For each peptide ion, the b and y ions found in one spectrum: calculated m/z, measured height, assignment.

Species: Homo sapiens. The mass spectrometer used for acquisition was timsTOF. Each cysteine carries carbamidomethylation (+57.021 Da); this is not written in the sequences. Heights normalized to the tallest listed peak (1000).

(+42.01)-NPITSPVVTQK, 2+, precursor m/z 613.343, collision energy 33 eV
* 367.198,223 "b3"
* 376.219,245 "y3"
* 468.245,533 "b4"
* 475.287,142 "y4"
* 671.409,87 "y6"
* 751.398,260 "b7"
* 758.441,1000 "y7"
* 850.467,31 "b8"

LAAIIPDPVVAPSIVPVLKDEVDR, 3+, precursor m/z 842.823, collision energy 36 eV
* 256.166,478 "b3"
* 369.250,1000 "b4"
* 482.334,490 "b5"
* 518.257,197 "y4"
* 535.796,354 "y9^2"
* 633.284,165 "y5"
* 761.379,313 "y6"
* 769.433,241 "y14^2"
* 818.967,289 "y15^2"
* 917.028,446 "y17^2"
* 1023.068,691 "y19^2"
* 1070.584,40 "y9"
* 1079.609,422 "y20^2"
* 1169.652,52 "y10"
* 1466.821,297 "y13"

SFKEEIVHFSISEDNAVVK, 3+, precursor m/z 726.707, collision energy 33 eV
* 235.108,544 "b2"
* 345.250,411 "y3"
* 387.703,652 "y7^2"
* 416.287,772 "y4"
* 485.753,658 "b8^2"
* 492.245,354 "b4"
* 530.330,532 "y5"
* 559.287,759 "b9^2"
* 602.803,342 "b10^2"
* 621.288,316 "b5"
* 645.357,234 "y6"
* 659.346,595 "b11^2"
* 673.341,399 "y12^2"
* 702.862,361 "b12^2"
* 722.875,1000 "y13^2"
* 734.372,266 "b6"
* 767.383,449 "b13^2"
* 774.399,152 "y7"
* 779.417,646 "y14^2"
* 824.896,595 "b14^2"
* 833.440,601 "b7"
* 843.938,462 "y15^2"
* 861.431,912 "y8"
* 908.460,354 "y16^2"
* 917.436,583 "b16^2"
* 970.499,405 "b8"
* 972.507,500 "y17^2"
* 974.515,152 "y9"
* 1016.505,253 "b18^2"
* 1061.547,203 "y10"
* 1204.600,703 "b10"
* 1208.616,279 "y11"

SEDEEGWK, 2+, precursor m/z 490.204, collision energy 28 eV
* 332.109,132 "b3"
* 333.192,383 "y2"
* 390.214,326 "y3"
* 461.151,172 "b4"
* 519.256,454 "y4"
* 648.299,256 "y5"
* 763.326,1000 "y6"
* 892.368,357 "y7"